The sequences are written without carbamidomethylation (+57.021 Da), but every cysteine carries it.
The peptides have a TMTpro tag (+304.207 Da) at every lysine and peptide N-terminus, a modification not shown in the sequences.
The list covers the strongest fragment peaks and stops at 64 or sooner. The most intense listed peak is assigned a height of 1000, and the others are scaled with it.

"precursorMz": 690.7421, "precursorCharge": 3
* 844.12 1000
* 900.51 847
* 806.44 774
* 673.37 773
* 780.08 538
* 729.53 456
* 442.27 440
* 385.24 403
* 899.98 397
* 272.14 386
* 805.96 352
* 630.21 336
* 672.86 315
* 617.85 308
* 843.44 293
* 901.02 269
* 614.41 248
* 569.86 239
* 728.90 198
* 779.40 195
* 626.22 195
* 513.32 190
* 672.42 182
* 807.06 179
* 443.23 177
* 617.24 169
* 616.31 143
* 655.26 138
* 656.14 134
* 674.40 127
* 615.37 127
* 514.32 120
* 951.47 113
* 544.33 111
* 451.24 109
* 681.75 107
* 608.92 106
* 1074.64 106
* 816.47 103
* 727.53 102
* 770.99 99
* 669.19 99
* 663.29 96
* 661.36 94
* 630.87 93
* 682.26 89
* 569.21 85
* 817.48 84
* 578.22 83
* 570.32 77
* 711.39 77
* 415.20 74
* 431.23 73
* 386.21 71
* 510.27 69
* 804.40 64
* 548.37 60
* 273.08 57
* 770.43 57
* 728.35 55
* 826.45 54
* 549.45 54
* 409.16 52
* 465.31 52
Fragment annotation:
* 900.51 = b15²⁺
* 442.27 = y4
* 385.24 = y3
* 272.14 = y2
* 805.96 = b13-H2O²⁺
* 672.86 = b10²⁺
* 843.44 = b14²⁺
* 614.41 = y6
* 728.90 = b11²⁺
* 779.40 = b12²⁺
* 513.32 = y5
* 443.23 = y4+i
* 616.31 = b9²⁺
* 615.37 = y6+i
* 816.47 = b5
* 727.53 = y7
* 386.21 = y3+i
* 770.43 = b12-H2O²⁺
* 728.35 = y7+i
* 465.31 = b6²⁺
Best hit: AEVLVLGDELLTAGLPR 90%
Explained intensity: 36% | Bond coverage: 9 of 16 | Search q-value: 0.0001 | From protein: Molybdopterin molybdenumtransferase (KY5_4124, A0A291QBZ6) | Protein positions: 241-257 | Taxon: Streptomyces formicae | Order not fixed by the main ion series: A1-V5, G7-E9, P16-R17

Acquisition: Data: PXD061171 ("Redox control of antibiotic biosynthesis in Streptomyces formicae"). Sample source (organism): Streptomyces formicae. Conditions of this sample: material: whole-cell biomass; medium: SFM agar; time: 5 days growth. Peptides were generated by digestion with trypsin. Spectra were acquired by CID fragmentation; the instrument was Orbitrap Eclipse. Fragments were measured at unit resolution, so match them within 0.5 m/z.